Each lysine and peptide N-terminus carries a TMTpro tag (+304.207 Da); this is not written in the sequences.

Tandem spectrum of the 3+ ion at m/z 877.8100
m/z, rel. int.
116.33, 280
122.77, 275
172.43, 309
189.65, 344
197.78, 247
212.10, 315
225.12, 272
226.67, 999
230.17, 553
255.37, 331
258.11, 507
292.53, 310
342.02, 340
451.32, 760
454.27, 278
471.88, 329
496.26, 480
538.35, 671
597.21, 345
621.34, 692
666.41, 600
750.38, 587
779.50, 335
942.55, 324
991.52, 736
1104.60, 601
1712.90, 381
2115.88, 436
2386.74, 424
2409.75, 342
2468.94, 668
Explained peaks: {"451.32": "y1", "538.35": "y2", "621.34": "b3", "666.41": "y3", "750.38": "b4", "779.50": "y4", "991.52": "b6", "1104.60": "b7"}
Likeliest peptide: NMAEQIIQEIYSQIQSK
How sure: 99%
Modifications: only the fixed ones | Elemental formula: C103[13C]14H193N25[15N]4O36S | Calculated mass: 2630.4235 Da | Precursor mass error: -5.8 ppm | Explained intensity: 35% | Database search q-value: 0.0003 | Taxon: Homo sapiens | Measured neutral mass: 2630.408 Da

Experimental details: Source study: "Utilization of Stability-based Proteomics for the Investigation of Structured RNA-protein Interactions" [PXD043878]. This one is from Homo sapiens. The sample: strain: LNCaP; material: nuclear lysate. Digestion of the proteins employed trypsin. MS instrument: Orbitrap Exploris 480 | fragmentation: HCD.